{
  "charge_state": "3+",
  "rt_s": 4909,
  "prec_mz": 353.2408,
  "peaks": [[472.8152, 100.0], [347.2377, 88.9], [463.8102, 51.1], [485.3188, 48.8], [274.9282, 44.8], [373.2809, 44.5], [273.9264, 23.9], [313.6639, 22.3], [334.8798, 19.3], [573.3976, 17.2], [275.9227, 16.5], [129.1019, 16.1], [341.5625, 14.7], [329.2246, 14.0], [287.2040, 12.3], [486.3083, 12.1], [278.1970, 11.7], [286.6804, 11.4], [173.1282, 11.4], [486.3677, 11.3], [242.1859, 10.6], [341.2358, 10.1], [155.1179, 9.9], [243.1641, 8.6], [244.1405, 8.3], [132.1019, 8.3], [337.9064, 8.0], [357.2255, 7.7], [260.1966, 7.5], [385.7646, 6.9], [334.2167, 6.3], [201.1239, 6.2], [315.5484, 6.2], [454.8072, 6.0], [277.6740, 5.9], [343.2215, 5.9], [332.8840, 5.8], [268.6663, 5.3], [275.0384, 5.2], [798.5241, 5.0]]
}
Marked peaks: 132.1019 y1 +L | 260.1966 y2 +K | 373.2809 y3 +L | 486.3677 y4 +I | 573.3976 y5 +S | 287.2040 y5^2+ | 244.1405 b2 +SR | 357.2255 b3 +L | 485.3188 b4 +K | 243.1641 b4^2+ | 286.6804 b5^2+ +S | 343.2215 b6^2+ +I | 798.5241 b7 +L | 463.8102 b8^2+ +K | 242.1859 y2-18 | 278.1970 y5-18^2+ | 277.6740 b5-18^2+ | 334.2167 b6-18^2+ | 454.8072 b8-18^2+ | 329.2246 a3 | 347.2377 precursor-18^3+ | 173.1282 SI-28 internal | 201.1239 SI internal
Proposed sequence: SRLKSILKL [0.99]
Mods: none | Molecular formula: C48H92N14O12 | Monoisotopic mass: 1056.7019 Da | Precursor error: -1.3 ppm | Intensity explained: 56% | Bond coverage: 7 of 8 | Protein: Protein LLP homolog (LLPH, Q9BRT6) | Residues: 27-35 | Precursor neutral mass: 1056.701 Da

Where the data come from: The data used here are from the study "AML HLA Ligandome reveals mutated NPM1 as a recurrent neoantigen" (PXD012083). The sample was obtained from Homo sapiens. These are peptides measured without any protease digest. Peptides were fragmented with CID.